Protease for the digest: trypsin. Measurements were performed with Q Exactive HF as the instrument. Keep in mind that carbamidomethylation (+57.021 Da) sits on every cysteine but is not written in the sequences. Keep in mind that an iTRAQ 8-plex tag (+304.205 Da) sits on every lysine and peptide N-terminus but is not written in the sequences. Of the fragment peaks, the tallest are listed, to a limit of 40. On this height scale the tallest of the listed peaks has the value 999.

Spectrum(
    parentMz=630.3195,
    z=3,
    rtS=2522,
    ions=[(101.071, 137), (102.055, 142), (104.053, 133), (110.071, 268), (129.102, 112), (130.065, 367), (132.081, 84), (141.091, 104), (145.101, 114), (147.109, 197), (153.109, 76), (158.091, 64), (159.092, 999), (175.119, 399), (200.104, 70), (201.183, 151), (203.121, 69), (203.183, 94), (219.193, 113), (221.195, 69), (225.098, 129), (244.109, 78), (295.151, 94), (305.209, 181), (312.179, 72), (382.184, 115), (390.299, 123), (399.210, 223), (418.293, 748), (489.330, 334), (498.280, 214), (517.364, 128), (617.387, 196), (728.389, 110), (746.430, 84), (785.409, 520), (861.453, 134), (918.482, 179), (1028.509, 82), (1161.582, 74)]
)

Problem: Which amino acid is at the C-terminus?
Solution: Arginine, symbol R.

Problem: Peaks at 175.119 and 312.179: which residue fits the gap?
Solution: Gap of 137.060 observed, consistent with residue mass 137.059 for histidine (H).

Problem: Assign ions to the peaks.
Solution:
101.071  immonium Q
102.055  immonium E
104.053  immonium M
110.071  immonium H
158.091  y1-NH3
159.092  immonium W
175.119  y1
200.104  int(AQ)
225.098  int(SH)
244.109  int(GW)
295.151  y2-NH3
312.179  y2
382.184  y3-NH3
390.299  a1
399.210  y3
418.293  b1
489.330  b2
498.280  y4
617.387  b3
728.389  y6
746.430  b4
785.409  y7
861.453  b5
918.482  b6
1028.509  y9
1161.582  b8

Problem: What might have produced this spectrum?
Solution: LAQEN(deam)GWGVMVSHR
Probability correct: 0.99

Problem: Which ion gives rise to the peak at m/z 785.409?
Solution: At m/z 785.409: y7, corresponding to the last 7 residues (GVMVSHR), charge 1+.

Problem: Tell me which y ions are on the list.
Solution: y1, y2, y3, y4, y6, y7 and y9.